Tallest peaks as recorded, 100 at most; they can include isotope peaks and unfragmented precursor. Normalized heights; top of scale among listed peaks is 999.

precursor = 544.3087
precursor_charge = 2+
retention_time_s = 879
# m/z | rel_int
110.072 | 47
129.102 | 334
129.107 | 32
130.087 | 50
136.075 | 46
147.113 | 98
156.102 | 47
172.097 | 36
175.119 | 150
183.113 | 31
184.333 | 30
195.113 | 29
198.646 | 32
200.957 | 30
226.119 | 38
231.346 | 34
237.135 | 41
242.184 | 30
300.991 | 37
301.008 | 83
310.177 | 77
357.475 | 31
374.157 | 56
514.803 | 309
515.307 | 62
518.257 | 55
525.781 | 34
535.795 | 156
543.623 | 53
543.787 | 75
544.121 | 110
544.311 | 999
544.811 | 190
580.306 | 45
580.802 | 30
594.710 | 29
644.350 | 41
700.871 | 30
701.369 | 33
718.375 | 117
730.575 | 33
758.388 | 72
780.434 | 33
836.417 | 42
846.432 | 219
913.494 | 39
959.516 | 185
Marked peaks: 544.31 p²⁺, 846.43 y6, 544.81 p²⁺ isotope, 959.52 y7, 535.80 p-NH3²⁺, 175.12 y1, 718.38 y5, 518.26 y4, 913.49 b7, 242.18 b2
Peptide matches: {"KLQK[Lactyl]EVDR": "strong, 90%"}
Elemental formula: C46H82N14O16; Calculated mass: 1086.6033 Da; Precursor error: -0.4 ppm; Matched intensity: 49%; Bond coverage: 5 of 7; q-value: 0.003; Precursor neutral mass: 1086.603 Da; Order not fixed by the main ion series: E5-D7

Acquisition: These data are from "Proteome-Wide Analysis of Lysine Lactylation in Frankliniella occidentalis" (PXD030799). This sample is of Frankliniella sp. BIOUG14947-G11 origin. Sample conditions: material: whole insect; extract: anti-lactyllysine immunoaffinity enrichment. Proteins were cut into peptides with trypsin. Precursors were fragmented using HCD; instrument: Q Exactive HF.